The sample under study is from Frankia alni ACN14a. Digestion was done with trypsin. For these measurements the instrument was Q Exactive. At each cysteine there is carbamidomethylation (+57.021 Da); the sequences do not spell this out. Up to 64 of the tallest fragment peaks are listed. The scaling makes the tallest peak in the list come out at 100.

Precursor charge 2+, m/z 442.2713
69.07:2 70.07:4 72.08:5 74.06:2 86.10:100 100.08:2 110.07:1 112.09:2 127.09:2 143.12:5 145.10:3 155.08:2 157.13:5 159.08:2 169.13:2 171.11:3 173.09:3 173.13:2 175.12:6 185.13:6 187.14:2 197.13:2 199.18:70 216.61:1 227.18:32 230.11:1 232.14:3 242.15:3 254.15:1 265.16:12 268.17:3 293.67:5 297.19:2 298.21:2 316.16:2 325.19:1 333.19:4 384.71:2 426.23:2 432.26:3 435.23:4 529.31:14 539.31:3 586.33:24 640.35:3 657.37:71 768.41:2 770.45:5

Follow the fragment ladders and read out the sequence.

Since the precursor at m/z 442.2713 has charge 2+, its neutral mass is 882.528 Da.

y ions in order from the C-terminus, measured from water plus a proton (19.018):
y1 175.12: +156.10 = R
y2 232.14: +57.02 = G
y3 333.19: +101.05 = T
y4 432.26: +99.07 = V
y5 529.31: +97.05 = P
y6 586.33: +57.02 = G
y7 657.37: +71.04 = A
y8 770.45: +113.08 = L/I
How far from the last y ion to MH+? 113.09 = L/I

b ladder, read from the N-terminal end, beginning with a proton (1.007):
b2 227.18: +226.17 = a gap consistent with L/I + L/I
b3 298.21: +71.03 = A

Matched to ILAGPVTGR, 882.529 Da calc. The mass differences alone cannot distinguish L from I.

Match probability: 0.99
Fragment matches: imm(P) at 70.07, imm(V) at 72.08, imm(T) at 74.06, imm(L/I) at 86.10, imm(R-17) at 112.09, internal GP-28 at 127.09, internal GP at 155.08, internal LA-28 at 157.13, internal TG at 159.08, internal PV-28 at 169.13, y1 at 175.12, internal LA at 185.13, internal PV at 197.13, a2 at 199.18, b2 at 227.18, y2 at 232.14, internal LAG at 242.15, internal GPV at 254.15, y5^2 at 265.16, y6^2 at 293.67, b3 at 298.21, y3-17 at 316.16, internal AGPV at 325.19, y3 at 333.19, y4 at 432.26, y5 at 529.31, y6 at 586.33, y7-17 at 640.35, y7 at 657.37, y8 at 770.45